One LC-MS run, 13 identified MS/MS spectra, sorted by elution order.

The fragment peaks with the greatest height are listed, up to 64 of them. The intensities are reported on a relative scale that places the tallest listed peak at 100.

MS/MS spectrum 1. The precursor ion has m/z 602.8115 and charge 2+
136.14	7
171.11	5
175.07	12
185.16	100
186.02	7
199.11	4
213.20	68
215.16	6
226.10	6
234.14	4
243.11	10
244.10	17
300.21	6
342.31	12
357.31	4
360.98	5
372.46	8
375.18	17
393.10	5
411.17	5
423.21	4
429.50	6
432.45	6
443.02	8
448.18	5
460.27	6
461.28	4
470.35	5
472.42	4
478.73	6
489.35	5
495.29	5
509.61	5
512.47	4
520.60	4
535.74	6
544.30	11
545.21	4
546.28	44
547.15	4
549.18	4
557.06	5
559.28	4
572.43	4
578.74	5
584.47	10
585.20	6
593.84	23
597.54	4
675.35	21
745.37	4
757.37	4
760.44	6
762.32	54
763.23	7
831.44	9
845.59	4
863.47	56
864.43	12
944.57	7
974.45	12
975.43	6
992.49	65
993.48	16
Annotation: 175.07: y1, 185.16: a2, 213.20: b2, 342.31: b3, 357.31: y3-H2O, 375.18: y3, 489.35: y4, 544.30: y10-H2O^2, 546.28: y5, 547.15: y5+i, 593.84: precursor-H2O^2, 675.35: y6, 745.37: y7-NH3, 762.32: y7, 763.23: y7+i, 863.47: y8, 864.43: y8+i, 974.45: y9-H2O, 992.49: y9, 993.48: y9+i
Likeliest peptide: VLETSEGNTVR, 0.99
Molecular formula: C49H85N15O20
Precursor mass error: -0.9 ppm
Explained intensity: 68%
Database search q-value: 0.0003
Residues whose order the peaks leave open: V1-L2, T9-V10

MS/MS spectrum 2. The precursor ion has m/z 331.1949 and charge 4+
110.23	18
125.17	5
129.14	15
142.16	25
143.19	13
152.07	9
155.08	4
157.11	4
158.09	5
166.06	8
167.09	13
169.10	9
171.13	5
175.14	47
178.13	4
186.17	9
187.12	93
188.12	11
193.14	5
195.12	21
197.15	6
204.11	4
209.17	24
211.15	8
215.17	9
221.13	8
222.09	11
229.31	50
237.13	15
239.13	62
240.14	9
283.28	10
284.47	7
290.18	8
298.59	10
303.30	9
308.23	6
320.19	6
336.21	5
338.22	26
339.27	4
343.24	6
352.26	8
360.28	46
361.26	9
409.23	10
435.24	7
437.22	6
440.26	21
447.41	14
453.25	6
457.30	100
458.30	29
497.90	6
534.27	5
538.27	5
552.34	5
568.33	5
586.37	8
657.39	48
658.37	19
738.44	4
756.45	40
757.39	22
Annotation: 110.23: imm H, 157.11: y1-H2O, 158.09: y1-NH3, 175.14: y1, 187.12: a2, 197.15: b2-H2O, 215.17: b2, 229.31: y4^2, 298.59: y8^3, 303.30: y2, 343.24: y3-NH3, 360.28: y3, 361.26: y3+i, 440.26: y4-NH3, 447.41: y8^2, 457.30: y4, 458.30: y4+i, 497.90: y9^2, 568.33: y5-H2O, 586.37: y5, 657.39: y6, 658.37: y6+i, 738.44: y7-H2O, 756.45: y7, 757.39: y7+i
Likeliest peptide: LTITHVAEPGKR, 0.99
Molecular formula: C58H100N18O17
Precursor mass error: -0.7 ppm
Explained intensity: 60%
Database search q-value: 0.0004
Residues whose order the peaks leave open: L1-T2

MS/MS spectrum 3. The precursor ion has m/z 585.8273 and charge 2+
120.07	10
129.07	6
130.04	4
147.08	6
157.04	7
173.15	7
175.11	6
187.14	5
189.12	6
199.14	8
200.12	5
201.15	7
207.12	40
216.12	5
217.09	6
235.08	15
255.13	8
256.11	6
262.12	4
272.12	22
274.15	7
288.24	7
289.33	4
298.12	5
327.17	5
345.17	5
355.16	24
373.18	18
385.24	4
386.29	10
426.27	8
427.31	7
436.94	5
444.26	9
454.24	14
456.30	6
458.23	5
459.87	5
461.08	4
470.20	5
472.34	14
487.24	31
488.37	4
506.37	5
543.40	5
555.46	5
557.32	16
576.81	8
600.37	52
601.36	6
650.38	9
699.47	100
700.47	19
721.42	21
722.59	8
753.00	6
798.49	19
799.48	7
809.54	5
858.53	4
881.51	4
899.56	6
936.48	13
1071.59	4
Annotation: 129.07: a2, 175.11: y1, 255.13: y2-NH3 or b3-NH3, 272.12: b3 or y2, 345.17: a4, 355.16: b4-H2O, 373.18: b4, 386.29: y3, 444.26: a5, 454.24: b5-H2O, 470.20: y4-NH3, 472.34: b5, 487.24: y4, 488.37: y4+i, 576.81: precursor-H2O^2, 600.37: y5, 601.36: y5+i, 699.47: y6, 700.47: y6+i, 798.49: y7, 799.48: y7+i, 1071.59: y10
Likeliest peptide: VGDTVVITNPR, 0.99
Molecular formula: C50H87N15O17
Precursor mass error: -0.3 ppm
Explained intensity: 55%
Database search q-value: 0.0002
Residues whose order the peaks leave open: G2-T4, N9-P10

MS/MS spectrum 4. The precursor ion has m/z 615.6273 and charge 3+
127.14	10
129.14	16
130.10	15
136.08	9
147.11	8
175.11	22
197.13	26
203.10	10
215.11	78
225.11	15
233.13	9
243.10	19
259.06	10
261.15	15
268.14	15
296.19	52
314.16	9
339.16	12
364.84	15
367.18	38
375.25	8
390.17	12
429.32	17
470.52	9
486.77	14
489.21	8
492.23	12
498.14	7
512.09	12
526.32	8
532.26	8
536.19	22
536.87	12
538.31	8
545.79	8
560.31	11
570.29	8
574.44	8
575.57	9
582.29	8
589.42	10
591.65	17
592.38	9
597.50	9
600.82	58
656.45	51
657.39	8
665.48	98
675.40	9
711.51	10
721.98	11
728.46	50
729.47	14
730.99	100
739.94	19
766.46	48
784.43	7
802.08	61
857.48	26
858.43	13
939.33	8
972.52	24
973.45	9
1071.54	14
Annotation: 129.14: y1-H2O, 147.11: y1, 215.11: a2, 225.11: b2-H2O, 243.10: b2, 296.19: b3-H2O, 314.16: b3, 364.84: y6^2, 367.18: b4-H2O, 429.32: y7^2, 486.77: y8^2, 498.14: b5-H2O, 536.19: y9^2, 600.82: y10^2, 656.45: y11-H2O^2, 665.48: y11^2, 711.51: y6-NH3, 728.46: y6, 729.47: y6+i, 730.99: y12^2, 766.46: y13^2, 802.08: y14^2, 857.48: y7, 972.52: y8, 973.45: y8+i, 1071.54: y9
Likeliest peptide: ELAAMEEVDEPRAQEK, 0.99
Molecular formula: C76H125N21O30S
Precursor mass error: -1.1 ppm
Explained intensity: 68%
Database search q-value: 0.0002
Residues whose order the peaks leave open: E1-L2, P11-E15

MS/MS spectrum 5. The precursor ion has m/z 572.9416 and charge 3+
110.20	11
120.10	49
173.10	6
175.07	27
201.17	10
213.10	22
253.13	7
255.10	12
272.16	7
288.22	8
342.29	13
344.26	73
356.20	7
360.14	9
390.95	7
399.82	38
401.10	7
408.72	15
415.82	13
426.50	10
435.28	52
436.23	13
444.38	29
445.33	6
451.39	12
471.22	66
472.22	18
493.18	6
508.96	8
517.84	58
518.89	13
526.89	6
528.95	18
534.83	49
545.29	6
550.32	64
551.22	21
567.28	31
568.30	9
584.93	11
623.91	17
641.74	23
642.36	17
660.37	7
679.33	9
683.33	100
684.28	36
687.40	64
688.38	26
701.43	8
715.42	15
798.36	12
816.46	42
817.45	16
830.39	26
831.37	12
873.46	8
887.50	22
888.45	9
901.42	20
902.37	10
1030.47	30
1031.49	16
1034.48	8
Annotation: 110.20: imm H, 120.10: imm F, 175.07: y1, 255.10: b2-NH3, 272.16: b2, 288.22: y2, 342.29: b6^2, 344.26: y5^2, 408.72: y6^2, 415.82: b7^2, 435.28: y3, 436.23: y3+i, 444.38: y7^2, 451.39: b8^2, 471.22: b4, 472.22: b4+i, 517.84: y8^2, 534.83: y13^3, 550.32: y4, 567.28: precursor-H2O^3, 623.91: y10^2, 641.74: b11^2, 683.33: b6, 684.28: b6+i, 687.40: y5, 688.38: y5+i, 715.42: b12^2, 798.36: y6-H2O, 816.46: y6, 817.45: y6+i, 830.39: b7, 831.37: b7+i, 873.46: a8, 887.50: y7, 888.45: y7+i, 901.42: b8, 902.37: b8+i, 1030.47: b9, 1031.49: b9+i, 1034.48: y8
Likeliest peptide: DRAQPDFAEHDFLR, 0.99
Molecular formula: C75H109N23O24
Precursor mass error: +0.8 ppm
Explained intensity: 81%
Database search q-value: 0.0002
Residues whose order the peaks leave open: A3-Q4, P5-D6

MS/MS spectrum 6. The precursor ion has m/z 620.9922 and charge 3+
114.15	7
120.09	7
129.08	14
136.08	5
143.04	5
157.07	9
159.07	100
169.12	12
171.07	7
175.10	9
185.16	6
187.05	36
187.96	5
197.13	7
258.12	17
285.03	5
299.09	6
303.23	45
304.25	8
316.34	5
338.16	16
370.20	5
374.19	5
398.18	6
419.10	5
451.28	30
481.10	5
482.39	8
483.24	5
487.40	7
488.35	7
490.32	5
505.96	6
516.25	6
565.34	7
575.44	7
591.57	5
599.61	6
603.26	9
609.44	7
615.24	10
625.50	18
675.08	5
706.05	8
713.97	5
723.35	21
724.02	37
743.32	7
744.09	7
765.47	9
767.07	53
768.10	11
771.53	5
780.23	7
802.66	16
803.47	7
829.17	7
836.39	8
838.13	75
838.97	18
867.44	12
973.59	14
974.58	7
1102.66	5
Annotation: 120.09: imm F, 157.07: y1-H2O, 159.07: a2, 169.12: b2-H2O, 175.10: y1, 187.05: b2, 258.12: b3, 303.23: y2, 398.18: b5-H2O, 487.40: y8^2, 565.34: y4, 615.24: precursor-H2O^3, 625.50: y10^2, 675.08: y11^2, 723.35: y12^2, 765.47: y6, 767.07: y13^2, 802.66: y14^2, 836.39: y7, 838.13: y15^2, 973.59: y8, 974.58: y8+i, 1102.66: y9
Likeliest peptide: SVAASPVFEHATVFDKR, 0.99
Molecular formula: C84H129N23O25
Precursor mass error: +1.0 ppm
Explained intensity: 59%
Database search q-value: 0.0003
Residues whose order the peaks leave open: S1-V2, T12-V13, F14-D15

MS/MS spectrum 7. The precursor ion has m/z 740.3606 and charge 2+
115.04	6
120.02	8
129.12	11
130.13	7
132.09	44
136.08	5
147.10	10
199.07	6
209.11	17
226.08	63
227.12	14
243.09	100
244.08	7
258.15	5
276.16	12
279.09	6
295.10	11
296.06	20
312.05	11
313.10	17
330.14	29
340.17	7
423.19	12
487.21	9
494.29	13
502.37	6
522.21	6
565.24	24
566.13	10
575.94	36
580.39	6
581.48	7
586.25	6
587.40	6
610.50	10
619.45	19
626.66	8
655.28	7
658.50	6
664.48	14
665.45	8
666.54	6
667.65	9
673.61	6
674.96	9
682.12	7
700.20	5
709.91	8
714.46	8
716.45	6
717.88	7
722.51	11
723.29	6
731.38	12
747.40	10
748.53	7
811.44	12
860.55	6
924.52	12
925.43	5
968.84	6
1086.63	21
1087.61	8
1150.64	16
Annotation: 120.02: imm F, 129.12: y1-H2O, 147.10: y1, 226.08: b2-NH3, 243.09: b2, 258.15: y2-H2O, 276.16: y2, 312.05: b3-H2O, 313.10: b3-NH3, 330.14: b3, 423.19: y3, 494.29: y4, 565.24: y5, 566.13: y5+i, 575.94: y10^2, 610.50: y11-H2O^2, 619.45: y11^2, 664.48: y6, 731.38: precursor-H2O^2, 811.44: y7, 924.52: y8, 925.43: y8+i, 1150.64: y10
Likeliest peptide: NQSPELM(+15.99)VAAFEK, 0.99
Molecular formula: C64H102N16O22S
Precursor mass error: -0.6 ppm
Explained intensity: 56%
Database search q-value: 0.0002
Residues whose order the peaks leave open: N1-Q2, P4-E5

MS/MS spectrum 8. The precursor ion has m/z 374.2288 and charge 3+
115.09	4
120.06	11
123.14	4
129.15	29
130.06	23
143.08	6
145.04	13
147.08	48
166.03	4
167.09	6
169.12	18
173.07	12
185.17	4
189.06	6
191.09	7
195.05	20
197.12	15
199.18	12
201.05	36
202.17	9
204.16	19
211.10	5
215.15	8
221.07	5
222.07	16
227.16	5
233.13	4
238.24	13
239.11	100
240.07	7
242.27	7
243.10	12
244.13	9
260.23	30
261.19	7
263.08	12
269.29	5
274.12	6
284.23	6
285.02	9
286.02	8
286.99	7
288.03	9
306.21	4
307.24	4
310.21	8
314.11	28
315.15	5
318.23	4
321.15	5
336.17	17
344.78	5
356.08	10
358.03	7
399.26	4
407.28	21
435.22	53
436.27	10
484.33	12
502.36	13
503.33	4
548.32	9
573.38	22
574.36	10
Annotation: 120.06: b2^2, 129.15: y1-H2O, 147.08: y1, 211.10: a2, 221.07: b2-H2O, 239.11: b2, 260.23: y2, 310.21: b6^2, 336.17: b3, 407.28: a4, 435.22: b4, 436.27: b4+i, 484.33: y4-H2O, 502.36: y4, 503.33: y4+i, 548.32: b5, 573.38: y5, 574.36: y5+i
Likeliest peptide: THPVIAELLK, 0.99
Molecular formula: C52H89N13O14
Precursor mass error: -0.6 ppm
Explained intensity: 48%
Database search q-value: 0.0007
Residues whose order the peaks leave open: T1-H2, E7-L8

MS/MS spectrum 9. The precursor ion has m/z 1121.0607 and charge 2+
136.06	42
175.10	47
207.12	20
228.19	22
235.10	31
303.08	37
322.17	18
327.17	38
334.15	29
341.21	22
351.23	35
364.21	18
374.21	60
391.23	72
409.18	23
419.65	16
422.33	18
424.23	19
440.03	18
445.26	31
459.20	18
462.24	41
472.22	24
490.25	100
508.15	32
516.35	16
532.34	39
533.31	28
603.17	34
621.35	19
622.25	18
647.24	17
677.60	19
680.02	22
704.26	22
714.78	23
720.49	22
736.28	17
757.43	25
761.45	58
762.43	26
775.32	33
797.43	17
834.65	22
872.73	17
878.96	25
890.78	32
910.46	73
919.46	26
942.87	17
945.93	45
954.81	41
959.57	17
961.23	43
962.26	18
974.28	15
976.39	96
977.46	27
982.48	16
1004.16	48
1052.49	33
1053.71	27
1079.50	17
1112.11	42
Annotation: 207.12: a2, 235.10: b2, 334.15: b3, 445.26: b4-NH3, 462.24: b4, 757.43: b7-H2O, 775.32: b7, 890.78: y17^2, 910.46: y9, 954.81: y18^2, 1004.16: y19^2, 1112.11: precursor-H2O^2
Likeliest peptide: YAVQITVADVRDGAC(+57.02)SSSTLK, 0.90
Molecular formula: C94H157N27O34S
Precursor mass error: -1.7 ppm
Explained intensity: 22%
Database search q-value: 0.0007
Residues whose order the peaks leave open: Y1-A2, I5-V7, A8-D12, G13-K21

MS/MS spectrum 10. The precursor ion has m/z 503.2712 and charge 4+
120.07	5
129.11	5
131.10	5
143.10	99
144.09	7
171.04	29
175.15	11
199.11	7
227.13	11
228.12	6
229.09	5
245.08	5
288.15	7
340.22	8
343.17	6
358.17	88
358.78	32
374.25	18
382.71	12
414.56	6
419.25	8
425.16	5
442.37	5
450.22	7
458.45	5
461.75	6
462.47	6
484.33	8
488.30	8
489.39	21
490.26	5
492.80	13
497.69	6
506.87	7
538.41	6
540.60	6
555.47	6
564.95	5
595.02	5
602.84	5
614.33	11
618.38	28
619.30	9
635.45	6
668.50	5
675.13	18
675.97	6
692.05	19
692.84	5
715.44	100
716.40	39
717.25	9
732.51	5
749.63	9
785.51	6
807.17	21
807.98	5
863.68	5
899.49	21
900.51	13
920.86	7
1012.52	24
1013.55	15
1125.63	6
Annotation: 143.10: a2, 171.04: b2, 175.15: y1, 358.17: y6^2, 374.25: y3, 442.37: b9^2, 489.39: y4, 490.26: y4+i, 614.33: y17^3, 618.38: y5, 619.30: y5+i, 692.05: y12^2, 715.44: y6, 716.40: y6+i, 749.63: y13^2, 807.17: y14^2, 863.68: y15^2
Likeliest peptide: AVGGLDDVRADLLPEDKAR, 0.99
Molecular formula: C85H144N26O30
Precursor mass error: +0.8 ppm
Explained intensity: 57%
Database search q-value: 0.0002
Residues whose order the peaks leave open: A1-V2, V8-R9, A10-L13, K17-A18

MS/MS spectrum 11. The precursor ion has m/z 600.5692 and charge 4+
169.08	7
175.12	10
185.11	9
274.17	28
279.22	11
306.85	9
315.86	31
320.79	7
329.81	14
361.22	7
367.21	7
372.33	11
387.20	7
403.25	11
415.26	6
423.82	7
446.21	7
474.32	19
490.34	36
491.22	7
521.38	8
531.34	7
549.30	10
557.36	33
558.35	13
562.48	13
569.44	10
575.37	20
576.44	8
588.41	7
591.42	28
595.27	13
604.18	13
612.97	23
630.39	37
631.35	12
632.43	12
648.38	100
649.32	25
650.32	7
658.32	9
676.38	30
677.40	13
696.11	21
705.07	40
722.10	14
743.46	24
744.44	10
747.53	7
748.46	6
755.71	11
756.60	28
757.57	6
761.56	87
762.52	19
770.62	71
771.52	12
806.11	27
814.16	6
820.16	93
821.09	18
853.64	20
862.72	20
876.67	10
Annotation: 175.12: y1, 274.17: y2, 361.22: b3, 387.20: b7^2, 403.25: y3, 474.32: b4, 490.34: y4, 491.22: y4+i, 557.36: b5-H2O, 575.37: b5, 576.44: b5+i, 588.41: y11^2, 591.42: y5, 612.97: b11^2, 630.39: y6-H2O, 648.38: y6, 649.32: y6+i, 676.38: b6, 677.40: b6+i, 705.07: b13^2, 743.46: y7-H2O, 761.56: y7 or b14-H2O^2, 770.62: b14^2, 814.16: y15^2, 820.16: b15^2, 862.72: y16^2, 876.67: b16^2
Likeliest peptide: RFGITTPVNTHPSMVLGTSEVR, 0.99
Molecular formula: C104H171N31O32S
Precursor mass error: +2.1 ppm
Explained intensity: 64%
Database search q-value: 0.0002
Residues whose order the peaks leave open: R1-G3, V8-H11, P12-S13

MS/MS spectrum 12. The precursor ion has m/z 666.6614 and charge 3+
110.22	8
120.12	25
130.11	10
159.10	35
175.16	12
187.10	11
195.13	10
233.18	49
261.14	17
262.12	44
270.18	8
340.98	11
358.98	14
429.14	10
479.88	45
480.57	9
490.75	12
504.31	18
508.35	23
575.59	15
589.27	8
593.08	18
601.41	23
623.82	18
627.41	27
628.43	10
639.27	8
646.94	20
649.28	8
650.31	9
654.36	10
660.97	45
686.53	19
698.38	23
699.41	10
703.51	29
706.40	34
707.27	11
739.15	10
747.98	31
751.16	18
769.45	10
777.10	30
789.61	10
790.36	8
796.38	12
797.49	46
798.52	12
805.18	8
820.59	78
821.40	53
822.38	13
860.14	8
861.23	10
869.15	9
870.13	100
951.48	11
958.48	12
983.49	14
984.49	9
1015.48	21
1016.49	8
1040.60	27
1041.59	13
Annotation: 110.22: imm H, 159.10: imm W, 175.16: y1, 262.12: y2, 479.88: y8^2, 504.31: y4, 508.35: y9^2, 589.27: b10^2, 601.41: y10^2 or y5-H2O, 627.41: b5, 628.43: b5+i, 646.94: b11^2, 660.97: precursor-H2O^3, 686.53: y12^2, 698.38: b6, 699.41: b6+i, 706.40: y6, 707.27: y6+i, 747.98: b13^2, 769.45: a7, 797.49: b7, 798.52: b7+i, 821.40: y7, 822.38: y7+i, 869.15: b15^2, 958.48: y8, 983.49: b8, 984.49: b8+i, 1015.48: y9, 1016.49: y9+i, 1040.60: b9, 1041.59: b9+i
Likeliest peptide: ERLLDAVWGHDSDIESR, 0.99
Molecular formula: C85H132N26O30
Precursor mass error: +1.1 ppm
Explained intensity: 53%
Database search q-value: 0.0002
Residues whose order the peaks leave open: E1-D5, S12-D13, I14-E15

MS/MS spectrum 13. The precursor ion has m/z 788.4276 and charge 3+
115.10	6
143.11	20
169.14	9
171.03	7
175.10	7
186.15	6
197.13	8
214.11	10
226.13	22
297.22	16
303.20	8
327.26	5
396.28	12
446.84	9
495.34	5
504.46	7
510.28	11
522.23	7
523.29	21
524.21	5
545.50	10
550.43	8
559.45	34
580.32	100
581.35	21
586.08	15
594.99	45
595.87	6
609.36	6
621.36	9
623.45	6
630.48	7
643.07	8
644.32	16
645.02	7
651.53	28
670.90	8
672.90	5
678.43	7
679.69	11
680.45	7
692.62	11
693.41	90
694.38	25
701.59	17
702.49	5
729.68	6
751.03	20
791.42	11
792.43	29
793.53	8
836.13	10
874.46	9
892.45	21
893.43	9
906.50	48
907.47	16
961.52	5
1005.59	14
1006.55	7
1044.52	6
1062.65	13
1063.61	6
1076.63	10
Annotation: 143.11: a2, 171.03: b2, 175.10: y1, 303.20: y3, 396.28: b8^2, 523.29: y5, 524.21: y5+i, 580.32: y6, 581.35: y6+i, 644.32: b13^2, 651.53: y13^2, 670.90: b14-H2O^2, 693.41: y7, 694.38: y7+i, 729.68: b15^2, 791.42: b8, 792.43: y8, 793.53: y8+i, 836.13: b17^2, 892.45: b18^2, 906.50: y9, 907.47: y9+i, 961.52: b10, 1005.59: y10, 1006.55: y10+i, 1044.52: b11-H2O, 1062.65: b11, 1063.61: b11+i, 1076.63: y11
Likeliest peptide: GIPVMGHVGLTPQAVNVLGGYGAR, 0.99
Molecular formula: C105H171N31O29S
Precursor mass error: +1.3 ppm
Explained intensity: 60%
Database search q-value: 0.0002
Residues whose order the peaks leave open: G1-I2, P3-V8, G9-L10, P12-Q13, G20-Y21, G22-A23

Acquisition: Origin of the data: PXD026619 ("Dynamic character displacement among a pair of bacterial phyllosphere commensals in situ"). The study's record names Rhizobium sp. Leaf68 and Sphingomonas sp. Leaf257. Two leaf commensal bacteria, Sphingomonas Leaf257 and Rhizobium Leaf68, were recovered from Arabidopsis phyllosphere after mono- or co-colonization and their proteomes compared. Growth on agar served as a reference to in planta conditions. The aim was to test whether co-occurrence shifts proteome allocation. Peptides were produced with trypsin as the protease. The instrument was Orbitrap Fusion, and the fragmentation method was HCD. Low-resolution MS/MS; allow 0.5 m/z on fragment masses.